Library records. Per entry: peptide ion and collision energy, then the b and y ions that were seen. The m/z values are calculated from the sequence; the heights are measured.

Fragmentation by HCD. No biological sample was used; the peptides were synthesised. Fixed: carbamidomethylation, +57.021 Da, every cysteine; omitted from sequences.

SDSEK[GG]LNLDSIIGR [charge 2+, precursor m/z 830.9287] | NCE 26
```
175.119[50] = y1
203.066[30] = b2
232.140[460] = y2
290.098[40] = b3
345.224[320] = y3
419.141[60] = b4
458.309[80] = y4
545.341[290] = y5
621.862[320] = y10^2
660.367[400] = y6
661.279[340] = b5
686.383[120] = y11^2
729.899[450] = y12^2
773.452[340] = y7
774.363[470] = b6
787.413[50] = y13^2
887.495[999] = y8
1000.579[869] = y9
1116.517[110] = b9
1203.549[30] = b10
1242.716[180] = y10
1316.633[90] = b11
1371.759[20] = y11
1429.717[130] = b12
1458.791[20] = y12
1486.738[20] = b13
```

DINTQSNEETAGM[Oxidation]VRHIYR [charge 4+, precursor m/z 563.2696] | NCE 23
```
175.119[40] = y1
229.118[380] = b2
343.161[120] = b3
407.217[60] = y10^3
524.279[250] = y8^2
531.260[100] = y13^3
559.798[509] = y9^2
572.267[60] = b5
602.957[140] = y15^3
610.322[999] = y10^2
636.639[230] = y16^3
674.653[699] = y17^3
674.843[350] = y11^2
739.364[180] = y12^2
796.386[100] = y13^2
839.902[250] = y14^2
902.385[50] = b8
903.931[130] = y15^2
```

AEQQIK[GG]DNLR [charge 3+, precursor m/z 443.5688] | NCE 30
```
175.119[180] = y1
201.087[340] = b2
288.203[110] = y2
329.146[120] = b3
380.209[250] = y5^2
402.246[340] = y3
436.751[230] = y6^2
457.204[140] = b4
500.780[20] = y7^2
517.273[999] = y4
564.810[20] = y8^2
570.288[50] = b5
629.331[20] = y9^2
759.411[470] = y5
872.495[190] = y6
1000.553[70] = y7
```

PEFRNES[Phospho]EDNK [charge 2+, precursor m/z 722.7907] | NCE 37
```
147.113[509] = y1
227.103[290] = b2
261.156[999] = y2
376.183[160] = y3
530.272[130] = b4
644.315[150] = b5
773.358[210] = b6
1069.399[90] = b8
1184.426[100] = b9
```

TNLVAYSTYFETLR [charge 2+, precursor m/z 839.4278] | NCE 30
```
175.119[20] = y1
216.098[999] = b2
329.182[759] = b3
389.251[110] = y3
428.250[120] = b4
499.287[50] = b5
518.293[40] = y4
662.351[20] = b6
665.362[70] = y5
828.425[90] = y6
929.473[140] = y7
1016.505[350] = y8
1179.568[390] = y9
1250.605[669] = y10
1349.674[200] = y11
1462.758[50] = y12
```

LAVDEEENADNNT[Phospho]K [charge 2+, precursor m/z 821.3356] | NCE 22
```
185.128[619] = b2
284.197[300] = b3
399.224[270] = b4
528.266[190] = b5
556.213[220] = y4
657.309[220] = b6
671.240[450] = y5
729.275[999] = y12^2
742.277[330] = y6
764.794[220] = y13^2
786.352[160] = b7
856.320[579] = y7
971.432[180] = b9
985.362[400] = y8
1086.459[130] = b10
1114.405[400] = y9
1243.447[310] = y10
1358.474[799] = y11
1457.543[140] = y12
```

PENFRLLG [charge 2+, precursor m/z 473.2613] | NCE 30
```
189.123[60] = y2
227.103[360] = b2
322.661[150] = b5^2
341.146[80] = b3
379.203[200] = b6^2
435.745[170] = b7^2
458.309[60] = y4
605.377[170] = y5
719.420[999] = y6
757.399[100] = b6
848.462[879] = y7
```